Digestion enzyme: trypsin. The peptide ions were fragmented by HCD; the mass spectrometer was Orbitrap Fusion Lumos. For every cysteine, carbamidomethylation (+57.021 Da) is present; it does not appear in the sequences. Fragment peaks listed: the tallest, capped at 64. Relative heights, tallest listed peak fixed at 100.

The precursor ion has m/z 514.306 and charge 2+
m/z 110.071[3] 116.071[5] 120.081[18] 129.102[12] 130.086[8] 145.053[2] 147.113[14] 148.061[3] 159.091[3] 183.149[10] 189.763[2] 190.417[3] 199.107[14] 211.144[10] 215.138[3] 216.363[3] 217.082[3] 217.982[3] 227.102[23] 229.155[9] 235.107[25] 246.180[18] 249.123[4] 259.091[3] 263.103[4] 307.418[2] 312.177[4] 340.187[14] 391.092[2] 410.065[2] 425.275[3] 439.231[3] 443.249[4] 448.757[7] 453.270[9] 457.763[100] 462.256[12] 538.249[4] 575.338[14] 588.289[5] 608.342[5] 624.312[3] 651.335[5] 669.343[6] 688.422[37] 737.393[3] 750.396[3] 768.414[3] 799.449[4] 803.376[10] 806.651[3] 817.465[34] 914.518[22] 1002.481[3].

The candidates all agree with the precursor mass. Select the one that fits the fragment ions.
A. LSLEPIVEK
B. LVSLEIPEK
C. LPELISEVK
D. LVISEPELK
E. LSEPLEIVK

C: LPELISEVK. Matching b and y ions: 4 for A, 3 for B, 11 for C, 4 for D and 5 for E.

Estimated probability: 99%
Peak annotations: 129.102 y1-H2O; 130.086 y1-NH3; 147.113 y1; 183.149 a2; 199.107 int. PE-CO; 211.144 b2; 217.082 int. SE; 227.102 int. PE; 229.155 y2-NH3; 246.180 y2; 340.187 b3; 425.275 a4; 443.249 int. ELIS; 448.757 y8-H2O^2+; 453.270 b4; 457.763 y8^2+; 462.256 y4; 575.338 y5; 669.343 int. PELISE; 688.422 y6; 799.449 y7-H2O; 817.465 y7; 914.518 y8